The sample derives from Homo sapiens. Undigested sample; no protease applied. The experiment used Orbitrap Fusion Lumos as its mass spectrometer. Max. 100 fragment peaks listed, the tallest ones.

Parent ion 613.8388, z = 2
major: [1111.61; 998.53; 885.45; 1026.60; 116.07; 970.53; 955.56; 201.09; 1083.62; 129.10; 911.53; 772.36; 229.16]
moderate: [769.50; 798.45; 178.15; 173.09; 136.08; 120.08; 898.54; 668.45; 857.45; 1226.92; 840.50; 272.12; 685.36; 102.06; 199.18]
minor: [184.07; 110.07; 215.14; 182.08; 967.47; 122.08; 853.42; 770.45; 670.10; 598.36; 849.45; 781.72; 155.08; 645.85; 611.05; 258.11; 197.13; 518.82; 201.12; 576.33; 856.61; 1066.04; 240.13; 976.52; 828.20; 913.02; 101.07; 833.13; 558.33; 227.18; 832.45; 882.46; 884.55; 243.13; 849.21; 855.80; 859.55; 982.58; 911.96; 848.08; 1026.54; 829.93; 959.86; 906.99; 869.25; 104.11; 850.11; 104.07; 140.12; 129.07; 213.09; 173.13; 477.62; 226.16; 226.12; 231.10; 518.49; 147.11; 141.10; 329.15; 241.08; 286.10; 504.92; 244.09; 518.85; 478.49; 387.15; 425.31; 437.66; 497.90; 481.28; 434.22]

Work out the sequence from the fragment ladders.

Converting the precursor at m/z 613.8388 (2+) to neutral mass gives 1225.663 Da.

For the y series, read from the C-terminus and start from water plus a proton (19.018):
y1 116.07: +97.05 = P
y2 229.16: +113.09 = L/I
y ion 668.45: +439.29 = a gap (residues unknown)
y ion 769.50: +101.05 = T
y ion 898.54: +129.04 = E
y ion 955.56: +57.02 = G
y ion 1026.60: +71.04 = A
MH+ minus the last y ion: 200.07 = a gap consistent with A + E, or C + P

b series, N-terminal residue first, counted from a proton (1.007):
b2 201.09: +200.08 = a gap consistent with A + E
b3 272.12: +71.03 = A
b4 329.15: +57.03 = G
b ion 772.36: +443.21 = a gap (residues unknown)
b ion 885.45: +113.09 = L/I
b ion 998.53: +113.08 = L/I
b ion 1111.61: +113.08 = L/I
What is left from the last b ion to MH+ less water: 97.05 = P

Across the two ladders, b 772.36 to the complement of y 668.45: 213.13 = a gap consistent with G + R

That gives <200.08>AGET<213.13>LLLP; these steps do not settle the rest. Mass does not tell L from I, so L stands for either.

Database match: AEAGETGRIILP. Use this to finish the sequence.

AE accounts for the 200.08 gap (calc. 200.080).
GR accounts for the 213.13 gap (calc. 213.123).
Calculated mass 1225.667 Da; observed 1225.663 Da.

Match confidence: 99%
Peak labels: 1111.61: b11; 998.53: b10; 885.45: b9; 1026.60: y10; 116.07: y1; 970.53: a10; 955.56: y9; 201.09: b2; 1083.62: a11; 772.36: b8; 229.16: y2; 769.50: y7; 173.09: a2; 898.54: y8; 668.45: y6; 857.45: a9; 272.12: b3; 102.06: imm(E); 199.18: internal-II-CO; 258.11: internal-EAG; 101.07: internal-AG-CO; 227.18: internal-II; 129.07: internal-AG; 213.09: internal-ET-H2O; 231.10: internal-ET; 329.15: b4; 387.15: internal-EAGE; 434.22: b9-H2O++